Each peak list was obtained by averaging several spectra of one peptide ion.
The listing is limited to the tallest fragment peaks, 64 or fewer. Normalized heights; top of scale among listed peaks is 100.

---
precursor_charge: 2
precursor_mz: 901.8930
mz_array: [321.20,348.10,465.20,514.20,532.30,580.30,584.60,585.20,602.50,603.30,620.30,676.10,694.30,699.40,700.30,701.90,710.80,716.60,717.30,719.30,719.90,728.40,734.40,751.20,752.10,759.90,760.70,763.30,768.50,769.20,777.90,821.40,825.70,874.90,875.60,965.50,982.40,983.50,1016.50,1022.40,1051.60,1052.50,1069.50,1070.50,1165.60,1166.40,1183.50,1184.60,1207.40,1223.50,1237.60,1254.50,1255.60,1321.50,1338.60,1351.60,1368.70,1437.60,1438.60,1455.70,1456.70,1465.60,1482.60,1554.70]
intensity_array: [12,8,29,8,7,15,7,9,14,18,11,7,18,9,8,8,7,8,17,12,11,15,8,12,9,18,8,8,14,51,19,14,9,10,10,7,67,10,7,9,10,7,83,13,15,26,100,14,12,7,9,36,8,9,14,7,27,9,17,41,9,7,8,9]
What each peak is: y3 +SSK = 321.20, y5 +GS = 465.20, y6 +D = 580.30, y7 +N = 694.30, y10 +SNS = 982.40, y11 +S = 1069.50, y12 +N = 1183.50, y13 +A = 1254.50, y14 +N = 1368.70, y15 +S = 1455.70, y15^2 = 728.40, y16 +V = 1554.70, y16^2 = 777.90, b3 +TFV = 348.10, b6 +SNA = 620.30, b7 +N = 734.40, b8 +S = 821.40, b10 +SN = 1022.40, b12 +SN = 1223.50, b13 +D = 1338.60, b15 +GS = 1482.60, y8-H2O = 763.30, y10-NH3 = 965.50, y14-NH3 = 1351.60, y15-H2O = 1437.60, y15-NH3 = 1438.60, b5-NH3 = 532.30, b6-NH3 = 603.30, b7-NH3 = 717.30, b13-NH3 = 1321.50, b15-NH3 = 1465.60, y10 isotope = 983.50, y11 isotope = 1070.50, y12 isotope = 1184.60, y13 isotope = 1255.60, y15 isotope = 1456.70
Candidate sequences: {"TFVSNANSSNSNDGSSSK": 0.99}
Modified residues: none
Formula: C70H111N23O33
Theoretical neutral mass: 1801.7715 Da
Share of listed intensity explained: 68%
Source protein: Uncharacterized protein C1235.01 (SPCC1235.01, O59779)
Protein's organism: Schizosaccharomyces pombe
Stretches of unproven order: T1-F2, S9-N10, G14-S15, S16-K18

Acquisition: In terms of species, the sample is from Schizosaccharomyces pombe. The peptide ions were fragmented by CID. Fragments were measured at unit resolution, so match them within 0.5 m/z.